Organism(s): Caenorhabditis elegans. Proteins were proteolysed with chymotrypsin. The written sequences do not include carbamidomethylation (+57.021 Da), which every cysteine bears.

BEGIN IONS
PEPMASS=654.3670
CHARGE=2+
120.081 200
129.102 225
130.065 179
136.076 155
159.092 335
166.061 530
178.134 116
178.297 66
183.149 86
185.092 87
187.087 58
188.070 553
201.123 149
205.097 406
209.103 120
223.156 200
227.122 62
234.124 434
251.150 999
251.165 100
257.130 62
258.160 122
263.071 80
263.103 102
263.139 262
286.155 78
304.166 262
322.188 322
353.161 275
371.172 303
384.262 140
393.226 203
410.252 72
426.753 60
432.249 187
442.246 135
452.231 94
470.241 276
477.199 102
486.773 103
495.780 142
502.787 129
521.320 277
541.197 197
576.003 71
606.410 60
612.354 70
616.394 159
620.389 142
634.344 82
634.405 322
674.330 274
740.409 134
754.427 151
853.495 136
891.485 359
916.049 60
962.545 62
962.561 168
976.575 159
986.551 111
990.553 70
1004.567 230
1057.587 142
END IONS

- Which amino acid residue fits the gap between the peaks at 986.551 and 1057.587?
  For a gap of 71.036, the match is alanine (A), with residue mass 71.037.

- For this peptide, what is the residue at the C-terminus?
  Tryptophan (W)

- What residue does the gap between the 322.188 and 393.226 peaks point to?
  Gap 71.038: alanine (A), residue mass 71.037.

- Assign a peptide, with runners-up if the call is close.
  IHAAKIPSWVW
Probability: 0.99

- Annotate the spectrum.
  imm(W) = 159.09; y1-H2O = 187.09; y1 = 205.10; a2 = 223.16; b2 = 251.15; y2-H2O = 286.16; y2 = 304.17; b3 = 322.19; int(PSW-H2O) = 353.16; int(PSW) = 371.17; int(AAKI) = 384.26; b4 = 393.23; int(PSWV) = 470.24; b9++ = 502.79; b5 = 521.32; a6 = 606.41; b6-H2O = 616.39; b6 = 634.41; y5 = 674.33; a9 = 976.58; y8 = 986.55; b9 = 1004.57; y9 = 1057.59

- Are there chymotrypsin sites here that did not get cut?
  missed=1; after W9.

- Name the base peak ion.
  The peak at m/z 251.150 comes from b2, that is, the first 2 residues (IH), charge 1+.

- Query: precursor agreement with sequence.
  The theoretical m/z is 654.3666, which gives an error of +0.6 ppm.